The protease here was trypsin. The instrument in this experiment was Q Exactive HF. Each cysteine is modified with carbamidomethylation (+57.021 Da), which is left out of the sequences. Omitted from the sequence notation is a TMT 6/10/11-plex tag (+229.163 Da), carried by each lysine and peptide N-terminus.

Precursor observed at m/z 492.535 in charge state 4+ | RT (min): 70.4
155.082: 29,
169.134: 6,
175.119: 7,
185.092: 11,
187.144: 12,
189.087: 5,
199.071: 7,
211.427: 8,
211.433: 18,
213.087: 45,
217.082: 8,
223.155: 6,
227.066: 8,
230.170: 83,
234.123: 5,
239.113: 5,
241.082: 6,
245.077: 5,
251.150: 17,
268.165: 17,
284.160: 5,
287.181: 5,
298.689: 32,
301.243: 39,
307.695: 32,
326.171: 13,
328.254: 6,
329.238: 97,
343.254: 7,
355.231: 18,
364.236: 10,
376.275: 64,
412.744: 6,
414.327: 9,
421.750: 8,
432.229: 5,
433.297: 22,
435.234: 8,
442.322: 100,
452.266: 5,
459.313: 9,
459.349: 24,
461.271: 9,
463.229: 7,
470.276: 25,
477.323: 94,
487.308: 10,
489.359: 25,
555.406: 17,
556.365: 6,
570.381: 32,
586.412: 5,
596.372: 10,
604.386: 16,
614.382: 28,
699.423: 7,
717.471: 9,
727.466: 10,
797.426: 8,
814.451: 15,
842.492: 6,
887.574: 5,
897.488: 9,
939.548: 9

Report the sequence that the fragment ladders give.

Charge 4+ and m/z 492.535 put the neutral mass of the precursor at 1966.111 Da.

y series, read from the C-terminus, starting from water plus a proton (19.018):
y1 376.275: +357.257 = K(+229.16)
y2 477.323: +101.048 = T
y3 614.382: +137.059 = H
y4 727.466: +113.084 = L/I
y5 842.492: +115.026 = D
y6 939.548: +97.056 = P
Last y ion to whole peptide (MH+): 1027.57 = a stretch of undetermined residues

Series: b; read from: N-terminus; start: a proton (1.007):
b1 329.238: +328.231 = V with the terminal +229.16
b2 442.322: +113.084 = L/I
b3 570.381: +128.059 = Q
b4 699.423: +129.042 = E
b5 814.451: +115.028 = D

b 814.451 plus y 939.548 differs from the neutral mass plus two protons by 214.13 = a mass that would fit L/I + T

That gives VLQED<214.13>PDLHTK; these steps do not settle the rest. Any L could be I.

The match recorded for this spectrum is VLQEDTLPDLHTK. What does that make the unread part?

214.13 = TL (calculated 214.132)
Whole peptide: calculated 1966.114 Da, measured 1966.111.

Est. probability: 99%
Marked peaks: 376.275 is y1 | 477.323 is y2 | 614.382 is y3 | 307.695 is y3++ | 727.466 is y4 | 364.236 is y4++ | 842.492 is y5 | 421.750 is y5++ | 939.548 is y6 | 470.276 is y6++ | 329.238 is b1 | 442.322 is b2 | 570.381 is b3 | 699.423 is b4 | 814.451 is b5 | 459.313 is y2-H2O | 596.372 is y3-H2O | 298.689 is y3-H2O++ | 355.231 is y4-H2O++ | 412.744 is y5-H2O++ | 461.271 is y6-H2O++ | 797.426 is b5-NH3 | 897.488 is b6-H2O | 301.243 is a1 | 414.327 is a2 | 185.092 is internal-PD-CO | 189.087 is internal-DT-CO | 199.071 is internal-DT-H2O | 213.087 is internal-PD | 217.082 is internal-DT | 223.155 is internal-LH-CO | 227.066 is internal-ED-H2O | 239.113 is internal-HT | 245.077 is internal-ED | 251.150 is internal-LH | 326.171 is internal-LPD | 463.229 is internal-PDLH | 230.170 is whole tag